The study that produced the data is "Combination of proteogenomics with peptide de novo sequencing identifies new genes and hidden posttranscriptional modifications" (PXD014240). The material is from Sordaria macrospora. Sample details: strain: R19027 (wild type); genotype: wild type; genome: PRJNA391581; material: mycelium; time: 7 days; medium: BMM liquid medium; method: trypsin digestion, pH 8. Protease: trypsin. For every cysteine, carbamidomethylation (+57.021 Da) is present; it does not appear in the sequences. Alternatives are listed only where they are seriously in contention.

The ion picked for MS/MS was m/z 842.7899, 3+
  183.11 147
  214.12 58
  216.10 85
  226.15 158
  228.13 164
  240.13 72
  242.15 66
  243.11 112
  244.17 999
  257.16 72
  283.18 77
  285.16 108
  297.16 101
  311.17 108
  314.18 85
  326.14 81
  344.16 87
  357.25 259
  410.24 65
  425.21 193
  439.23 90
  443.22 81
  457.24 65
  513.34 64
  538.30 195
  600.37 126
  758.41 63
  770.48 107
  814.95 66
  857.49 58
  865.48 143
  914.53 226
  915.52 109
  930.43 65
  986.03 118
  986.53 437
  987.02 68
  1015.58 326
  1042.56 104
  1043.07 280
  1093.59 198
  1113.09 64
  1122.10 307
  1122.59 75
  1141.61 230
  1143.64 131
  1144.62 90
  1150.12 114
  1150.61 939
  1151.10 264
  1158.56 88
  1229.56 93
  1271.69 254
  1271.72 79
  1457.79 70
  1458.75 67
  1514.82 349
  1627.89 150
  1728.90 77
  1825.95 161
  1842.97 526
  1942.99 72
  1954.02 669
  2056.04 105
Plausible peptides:
- GAVGGTIQNTLGGEKQTGSGLSGVLPK - 99%
Mods: none
Chemical formula: C107H184N32O38
Error: +1.2 ppm
Backbone bonds with an ion: 17 of 26
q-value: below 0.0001
Protein match: Uncharacterized protein (SMACR_04724, A0A8S8ZL00)
Location: 84-110
Protein's organism: Sordaria macrospora
Measured neutral mass: 2525.348 Da
Peak labels: 214.12 (internal VGG), 216.10 (internal NT), 226.15 (y2-H2O), 228.13 (b3), 242.15 (internal IQ), 243.11 (internal QN), 244.17 (y2), 257.16 (a4), 285.16 (b4), 326.14 (internal QNT-H2O), 344.16 (internal QNT), 357.25 (y3), 425.21 (b6-H2O), 443.22 (b6), 457.24 (internal TIQN), 513.34 (y5), 538.30 (b7-H2O), 600.37 (y6), 770.48 (y8), 914.53 (y10), 986.03 (y20++), 1015.58 (y11), 1042.56 (y21++), 1113.09 (y23-NH3++), 1141.61 (y24-NH3++), 1143.64 (y12), 1150.12 (y24++), 1271.72 (y13), 1457.79 (y15), 1514.82 (y16), 1627.89 (y17), 1825.95 (y19-NH3), 1842.97 (y19), 1954.02 (y20-NH3)